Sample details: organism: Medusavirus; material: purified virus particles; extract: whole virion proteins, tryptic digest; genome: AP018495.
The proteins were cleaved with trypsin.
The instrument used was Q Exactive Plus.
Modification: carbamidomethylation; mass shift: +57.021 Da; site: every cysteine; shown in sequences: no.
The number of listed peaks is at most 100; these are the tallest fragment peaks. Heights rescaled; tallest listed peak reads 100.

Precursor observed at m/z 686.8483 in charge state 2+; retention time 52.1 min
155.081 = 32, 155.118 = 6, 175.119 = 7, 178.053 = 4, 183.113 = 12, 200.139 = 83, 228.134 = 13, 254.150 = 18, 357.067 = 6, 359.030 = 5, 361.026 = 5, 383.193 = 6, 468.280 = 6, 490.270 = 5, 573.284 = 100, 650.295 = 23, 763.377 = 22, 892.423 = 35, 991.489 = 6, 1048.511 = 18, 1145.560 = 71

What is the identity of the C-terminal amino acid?
Arginine, i.e. R.

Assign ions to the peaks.
573.284 y10(2+) | 200.139 a2 | 1145.560 y10 | 892.423 y7 | 155.081 int. PG | 650.295 y5 | 763.377 y6 | 254.150 int. PGV | 1048.511 y9 | 228.134 b2 | 175.119 y1 | 991.489 y8 | 383.193 int. PGVE | 490.270 y4

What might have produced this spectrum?
NIPGVELCSVER
Posterior probability: 0.99
Other contenders: nothing close

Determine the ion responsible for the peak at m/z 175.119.
Identity of m/z 175.119: y1 - the last residue (R), charge 1+.

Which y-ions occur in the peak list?
y1, y4, y5, y6, y7, y8, y9 and y10.